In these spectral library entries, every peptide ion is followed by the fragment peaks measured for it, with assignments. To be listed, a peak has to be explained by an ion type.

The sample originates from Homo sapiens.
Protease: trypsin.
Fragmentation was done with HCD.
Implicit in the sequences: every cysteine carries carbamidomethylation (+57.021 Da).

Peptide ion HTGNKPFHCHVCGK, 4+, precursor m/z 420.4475
productMz 129.102 int 999 label y1-18
productMz 364.165 int 836 label y3
productMz 571.256 int 662 label y9^2
productMz 261.128 int 622 label b5-17^2
productMz 760.321 int 621 label y6
productMz 239.114 int 562 label b2
productMz 522.725 int 486 label y8^2
productMz 600.291 int 402 label y5
productMz 463.233 int 396 label y4
productMz 449.195 int 384 label y7^2
productMz 381.170 int 350 label y9^3
productMz 897.388 int 300 label y7
productMz 130.087 int 295 label y1-17
productMz 147.113 int 261 label y1
productMz 410.178 int 256 label b4
productMz 204.135 int 248 label y2
productMz 538.279 int 232 label b5
Posterior probability: 99%